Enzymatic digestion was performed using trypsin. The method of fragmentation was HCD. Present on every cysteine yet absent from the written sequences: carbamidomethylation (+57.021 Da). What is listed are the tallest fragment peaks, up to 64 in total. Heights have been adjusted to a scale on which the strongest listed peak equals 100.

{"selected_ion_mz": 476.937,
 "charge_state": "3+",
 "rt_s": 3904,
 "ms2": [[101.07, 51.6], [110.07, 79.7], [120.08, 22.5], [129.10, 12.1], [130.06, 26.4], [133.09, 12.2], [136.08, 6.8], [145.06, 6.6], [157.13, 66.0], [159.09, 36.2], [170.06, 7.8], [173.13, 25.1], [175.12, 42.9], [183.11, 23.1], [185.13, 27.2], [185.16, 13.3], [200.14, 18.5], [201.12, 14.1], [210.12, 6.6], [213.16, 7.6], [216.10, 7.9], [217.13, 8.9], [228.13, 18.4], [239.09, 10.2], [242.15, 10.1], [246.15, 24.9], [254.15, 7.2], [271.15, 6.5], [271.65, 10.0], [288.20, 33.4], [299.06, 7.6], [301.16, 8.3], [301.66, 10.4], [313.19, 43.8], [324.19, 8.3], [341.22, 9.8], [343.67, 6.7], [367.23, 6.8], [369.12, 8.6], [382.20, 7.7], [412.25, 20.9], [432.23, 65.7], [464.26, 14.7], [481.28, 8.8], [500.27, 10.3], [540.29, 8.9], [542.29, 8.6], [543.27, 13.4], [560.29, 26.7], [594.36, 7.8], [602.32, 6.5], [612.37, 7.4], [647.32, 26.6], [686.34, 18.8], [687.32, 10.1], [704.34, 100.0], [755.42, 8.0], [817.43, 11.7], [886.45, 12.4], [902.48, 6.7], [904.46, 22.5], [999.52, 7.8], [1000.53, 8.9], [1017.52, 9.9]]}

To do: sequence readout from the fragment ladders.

Converting the precursor at m/z 476.937 (3+) to neutral mass gives 1427.789 Da.

y ladder as read from the C-terminus, with water plus a proton (19.018) as the base:
y1 175.12: +156.10 = R
y2 246.15: +71.03 = A
y3 432.23: +186.08 = W
y4 560.29: +128.06 = Q
y5 647.32: +87.03 = S
y6 704.34: +57.02 = G
y7 817.43: +113.09 = L/I
y8 904.46: +87.03 = S
Gap from the last y ion to MH+: 524.34 = an open gap

b series, read from the N-terminus, starting from a proton (1.007):
b2 185.13: +184.12 = maybe A + L/I; order not shown
b3 313.19: +128.06 = Q
b4 412.25: +99.06 = V
b6 612.37: +200.12 = maybe L/I + S, or T + V; order not shown

Across the two ladders, b 412.25 to the complement of y 904.46: 113.09 = L/I

The steps fix <184.12>QVLSLGSQWAR, where a mass stands for residues that they leave open. Mass does not tell L from I, so L stands for either.

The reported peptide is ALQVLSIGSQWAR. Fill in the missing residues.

AL accounts for the 184.12 gap (calc. 184.121).
The peptide's calculated mass is 1427.788 Da.

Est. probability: 0.99
Ions assigned: imm. Q = 101.07, GS internal = 145.06, a2 = 157.13, imm. W = 159.09, LS-CO internal = 173.13, y1 = 175.12, LS-H2O internal = 183.11, b2 = 185.13, VL-CO internal = 185.16, QV-CO internal = 200.14, LS internal = 201.12, VL internal = 213.16, SQ internal = 216.10, QV internal = 228.13, LQ internal = 242.15, y2 = 246.15, b3 = 313.19, LQV internal = 341.22, y6-H2O^2+ = 343.67, b4 = 412.25, y3 = 432.23, y9-H2O^2+ = 500.27, y4-H2O = 542.29, y4-NH3 = 543.27, y4 = 560.29, b6-H2O = 594.36, b6 = 612.37, y5 = 647.32, y6-H2O = 686.34, y6-NH3 = 687.32, y6 = 704.34, y7 = 817.43, y8-H2O = 886.45, y8 = 904.46